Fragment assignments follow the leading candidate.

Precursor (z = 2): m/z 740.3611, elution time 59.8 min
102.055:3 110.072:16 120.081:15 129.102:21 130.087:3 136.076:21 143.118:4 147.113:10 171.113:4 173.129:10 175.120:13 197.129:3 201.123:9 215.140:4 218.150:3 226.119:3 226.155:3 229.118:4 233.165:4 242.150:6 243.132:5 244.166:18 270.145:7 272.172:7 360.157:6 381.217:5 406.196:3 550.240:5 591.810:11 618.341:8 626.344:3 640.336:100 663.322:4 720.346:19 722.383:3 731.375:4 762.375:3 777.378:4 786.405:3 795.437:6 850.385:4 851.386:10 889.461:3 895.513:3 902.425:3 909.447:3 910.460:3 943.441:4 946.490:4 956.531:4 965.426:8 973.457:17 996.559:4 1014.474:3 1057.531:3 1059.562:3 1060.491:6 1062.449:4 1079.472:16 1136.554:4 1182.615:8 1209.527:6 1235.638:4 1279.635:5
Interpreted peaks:
175.120: y1+ +R
550.240: y4+ +NSC[+71.0371]
663.322: y5+ +L
720.346: y6+ +G
851.386: y7+ +M
965.426: y8+ +N
1079.472: y9+ +N
201.123: b2+ +LS
1062.449: y9-NH3+
270.145: b3-H2O+
173.129: a2+
First choice: LSSINNMGLNSC[+71.0371]R
Conf.: leaning
Precursor neutral mass: 1478.708 Da

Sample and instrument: organism=Homo sapiens. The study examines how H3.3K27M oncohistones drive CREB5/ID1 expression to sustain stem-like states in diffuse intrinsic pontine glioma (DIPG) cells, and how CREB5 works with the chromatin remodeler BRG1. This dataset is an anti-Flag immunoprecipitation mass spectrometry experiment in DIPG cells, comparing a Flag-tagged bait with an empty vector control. Experimental condition: material: cells; extract: anti-Flag immunoprecipitation. The sample was digested using trypsin. Spectra from Q Exactive HF, fragmentation method HCD.